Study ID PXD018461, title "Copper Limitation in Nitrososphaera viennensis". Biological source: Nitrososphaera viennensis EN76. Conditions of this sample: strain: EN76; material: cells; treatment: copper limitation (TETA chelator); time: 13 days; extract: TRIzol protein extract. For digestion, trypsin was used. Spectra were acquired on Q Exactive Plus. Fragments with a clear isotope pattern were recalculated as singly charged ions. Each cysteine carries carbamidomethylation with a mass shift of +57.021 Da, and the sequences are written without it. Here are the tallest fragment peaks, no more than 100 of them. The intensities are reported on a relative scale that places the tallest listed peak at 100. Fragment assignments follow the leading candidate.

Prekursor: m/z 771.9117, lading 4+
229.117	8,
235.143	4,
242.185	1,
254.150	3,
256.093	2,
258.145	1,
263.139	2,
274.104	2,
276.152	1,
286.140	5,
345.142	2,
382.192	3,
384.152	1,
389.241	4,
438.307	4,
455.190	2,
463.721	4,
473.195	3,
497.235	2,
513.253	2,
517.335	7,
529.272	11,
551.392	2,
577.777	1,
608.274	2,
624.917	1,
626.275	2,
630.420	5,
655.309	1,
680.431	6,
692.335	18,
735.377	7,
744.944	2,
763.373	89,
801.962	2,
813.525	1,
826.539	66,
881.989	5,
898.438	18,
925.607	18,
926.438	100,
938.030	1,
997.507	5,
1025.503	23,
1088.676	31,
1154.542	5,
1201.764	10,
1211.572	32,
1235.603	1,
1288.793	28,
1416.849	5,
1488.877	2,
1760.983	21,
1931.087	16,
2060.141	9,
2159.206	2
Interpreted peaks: 276.15 = y2, 389.24 = y3, 517.34 = y4, 630.42 = y5, 826.54 = y7, 925.61 = y8, 1088.68 = y9, 1201.76 = y10, 1288.79 = y11, 1416.85 = y12, 801.96 = y14++, 1760.98 = y16, 1931.09 = y18, 2060.14 = y19, 2159.21 = y20, 529.27 = b5, 692.34 = b6, 763.37 = b7, 382.19 = b7++, 926.44 = b8, 463.72 = b8++, 1025.50 = b9, 513.25 = b9++, 1154.54 = b10, 577.78 = b10++, 1211.57 = b11, 258.15 = y2-H2O, 735.38 = a7, 898.44 = a8, 997.51 = a9, 229.12 = internal VE, 235.14 = internal YV-CO, 242.19 = internal LK, 256.09 = internal GTD-H2O, 263.14 = internal YV, 274.10 = internal GTD, 286.14 = internal VEG, 345.14 = internal GTDA, 438.31 = internal PVLK, 551.39 = internal PVLKL, 680.43 = internal PVLKLE
ID: RLSGDYAYVEGIGTDAQSLYVPVLKLEK
Est. probability: 99%
Modified residues: none; Molecular formula: C140H222N34O44; Matched intensity: 96%; Backbone bonds with an ion: 19 of 27; Protein: Uncharacterized protein (NVIE_002310, A0A060HMM3); Species: Nitrososphaera viennensis; Precursor neutral mass: 3083.618 Da; Residues the ladder does not order: R1-D5, G13-T14, D15-A16, P22-V23, E27-K28